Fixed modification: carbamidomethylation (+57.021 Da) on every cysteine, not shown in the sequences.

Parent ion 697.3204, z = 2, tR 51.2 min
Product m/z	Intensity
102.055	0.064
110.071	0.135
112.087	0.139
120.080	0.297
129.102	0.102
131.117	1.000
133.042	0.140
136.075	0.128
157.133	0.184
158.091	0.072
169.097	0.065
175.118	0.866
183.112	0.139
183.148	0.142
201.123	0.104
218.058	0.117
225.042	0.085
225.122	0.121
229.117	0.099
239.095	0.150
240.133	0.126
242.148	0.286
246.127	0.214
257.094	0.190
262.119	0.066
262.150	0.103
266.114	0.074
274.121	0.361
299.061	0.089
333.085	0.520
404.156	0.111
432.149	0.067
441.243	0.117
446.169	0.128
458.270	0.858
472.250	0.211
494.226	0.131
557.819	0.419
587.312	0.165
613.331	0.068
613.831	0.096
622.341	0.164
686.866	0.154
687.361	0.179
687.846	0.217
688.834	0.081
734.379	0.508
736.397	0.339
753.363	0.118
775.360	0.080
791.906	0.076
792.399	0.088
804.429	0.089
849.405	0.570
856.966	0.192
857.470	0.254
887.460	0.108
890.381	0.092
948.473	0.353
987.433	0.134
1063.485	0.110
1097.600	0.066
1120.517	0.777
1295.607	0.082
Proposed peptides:
#1 LCGDVDFEPVSR, near certain
Mods: only the fixed ones | Share of listed intensity explained: 48% | Source protein: Bifunctional protein FolD (folD, A0A0K2G8C4) | Measured neutral mass: 1392.626 Da | Order not fixed by the main ion series: L1-C2, G3-D4, P9-V10
Ion assignments: 102.055 (imm. E), 112.087 (imm. R-NH3), 120.080 (imm. F), 133.042 (imm. C(cam)), 158.091 (y1-NH3), 175.118 (y1), 218.058 (int(CG)), 246.127 (a2), 262.150 (y2), 274.121 (b2), 333.085 (int(CGD)), 432.149 (int(CGDV)), 441.243 (y4-NH3), 446.169 (b4), 458.270 (y4), 587.312 (y5), 734.379 (y6), 849.405 (y7), 948.473 (y8), 1120.517 (y10)

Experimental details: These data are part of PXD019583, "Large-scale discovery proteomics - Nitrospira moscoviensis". The sample was obtained from Nitrospira moscoviensis. Conditions of this sample: run type: fraction series; strain: M-1; genome: NZ_CP011801.1; material: cells; medium: NOB mineral salts medium with nitrite; setting: membrane bioreactor, steady state; extract: soluble protein fraction, high pH reversed-phase fractionated; fraction: high pH fraction 3. Digestion of the proteins employed trypsin. The spectra were recorded on Q Exactive.